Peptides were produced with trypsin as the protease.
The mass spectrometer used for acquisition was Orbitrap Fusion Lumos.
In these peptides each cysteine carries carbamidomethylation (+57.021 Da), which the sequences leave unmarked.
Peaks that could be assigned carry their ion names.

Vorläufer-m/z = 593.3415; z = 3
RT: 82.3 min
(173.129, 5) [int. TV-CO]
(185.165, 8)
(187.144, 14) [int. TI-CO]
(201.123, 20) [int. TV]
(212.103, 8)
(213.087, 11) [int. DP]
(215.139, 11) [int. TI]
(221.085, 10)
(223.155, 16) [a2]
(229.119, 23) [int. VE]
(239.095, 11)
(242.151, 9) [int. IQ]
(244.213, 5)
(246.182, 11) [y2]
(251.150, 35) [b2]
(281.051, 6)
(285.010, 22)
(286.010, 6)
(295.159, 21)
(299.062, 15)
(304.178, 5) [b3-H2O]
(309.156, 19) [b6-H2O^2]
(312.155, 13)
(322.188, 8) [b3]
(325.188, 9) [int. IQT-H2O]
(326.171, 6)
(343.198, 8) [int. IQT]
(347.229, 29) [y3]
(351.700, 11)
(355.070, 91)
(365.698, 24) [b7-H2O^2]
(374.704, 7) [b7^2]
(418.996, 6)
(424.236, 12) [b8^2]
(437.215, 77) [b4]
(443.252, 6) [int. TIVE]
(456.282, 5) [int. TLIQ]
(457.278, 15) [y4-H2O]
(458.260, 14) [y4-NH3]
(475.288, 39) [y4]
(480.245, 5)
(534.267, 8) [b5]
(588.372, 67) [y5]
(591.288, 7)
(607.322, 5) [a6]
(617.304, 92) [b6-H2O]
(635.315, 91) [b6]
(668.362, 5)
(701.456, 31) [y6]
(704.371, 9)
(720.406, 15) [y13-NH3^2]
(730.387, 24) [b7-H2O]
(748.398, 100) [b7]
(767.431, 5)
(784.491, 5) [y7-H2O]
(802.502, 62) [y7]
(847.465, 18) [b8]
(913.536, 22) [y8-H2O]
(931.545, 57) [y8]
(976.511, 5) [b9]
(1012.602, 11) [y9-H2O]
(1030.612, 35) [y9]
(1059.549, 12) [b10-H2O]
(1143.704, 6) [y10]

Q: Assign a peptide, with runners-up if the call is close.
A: HLADPTIVETLIQTVK [99%]

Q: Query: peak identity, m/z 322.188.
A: The signal at m/z 322.188 is annotated b3: the first 3 residues (HLA), charge 1+.

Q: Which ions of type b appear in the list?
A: b2, b3, b4, b5, b6, b7, b8 and b9.

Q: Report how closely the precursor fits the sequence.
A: The calculated value is m/z 593.3401, and the resulting error is +2.3 ppm.

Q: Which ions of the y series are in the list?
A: y2, y3, y4, y5, y6, y7, y8, y9 and y10.